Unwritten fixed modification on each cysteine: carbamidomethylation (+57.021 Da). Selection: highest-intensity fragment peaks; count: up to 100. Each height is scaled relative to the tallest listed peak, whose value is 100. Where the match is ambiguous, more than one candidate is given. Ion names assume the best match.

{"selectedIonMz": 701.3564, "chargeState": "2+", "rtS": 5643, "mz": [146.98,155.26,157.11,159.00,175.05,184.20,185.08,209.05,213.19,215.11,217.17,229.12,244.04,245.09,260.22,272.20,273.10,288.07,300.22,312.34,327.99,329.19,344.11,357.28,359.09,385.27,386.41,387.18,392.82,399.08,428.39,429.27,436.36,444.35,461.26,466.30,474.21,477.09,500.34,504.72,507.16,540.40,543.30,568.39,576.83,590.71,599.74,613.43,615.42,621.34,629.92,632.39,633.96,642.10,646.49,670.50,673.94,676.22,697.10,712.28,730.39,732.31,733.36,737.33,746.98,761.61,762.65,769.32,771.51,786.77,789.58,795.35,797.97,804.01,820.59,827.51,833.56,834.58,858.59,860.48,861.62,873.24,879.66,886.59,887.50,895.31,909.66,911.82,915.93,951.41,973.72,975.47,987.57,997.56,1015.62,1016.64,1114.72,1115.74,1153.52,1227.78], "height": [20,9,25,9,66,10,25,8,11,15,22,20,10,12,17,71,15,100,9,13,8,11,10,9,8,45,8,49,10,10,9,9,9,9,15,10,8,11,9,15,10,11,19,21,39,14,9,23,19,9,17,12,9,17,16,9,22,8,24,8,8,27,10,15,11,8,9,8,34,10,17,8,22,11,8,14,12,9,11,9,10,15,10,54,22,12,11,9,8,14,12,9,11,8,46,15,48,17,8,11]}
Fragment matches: {"146.98": "a1", "157.11": "y1-H2O", "175.05": "y1 or b1", "260.22": "a2", "272.20": "y2", "288.07": "b2", "359.09": "a3", "385.27": "y3", "387.18": "b3", "500.34": "y4", "613.43": "y5", "670.50": "y6", "732.31": "b6", "733.36": "b6 13C", "771.51": "y7", "886.59": "y8", "887.50": "y8 13C", "1015.62": "y9", "1016.64": "y9 13C", "1114.72": "y10", "1115.74": "y10 13C", "1227.78": "y11"}
First choice: [Carbamyl]-MIVEDTGLDIPR
Conf.: 85%
Could also be: none
Monoisotopic mass: 1400.6970 Da; Matched intensity: 43%; Bonds covered: 10 of 11; Neutral mass: 1400.698 Da

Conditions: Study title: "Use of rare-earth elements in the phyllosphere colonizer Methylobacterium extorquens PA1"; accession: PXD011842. Origin (species): Methylorubrum extorquens PA1. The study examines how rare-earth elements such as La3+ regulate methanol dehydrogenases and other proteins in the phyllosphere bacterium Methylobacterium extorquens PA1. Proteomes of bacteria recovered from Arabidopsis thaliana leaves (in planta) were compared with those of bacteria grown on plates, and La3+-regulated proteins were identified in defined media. The sample: strain: PA1; material: bacterial cells. Proteins were digested with trypsin. Setup: Orbitrap Fusion, HCD. Fragment m/z values are accurate only to about 0.5.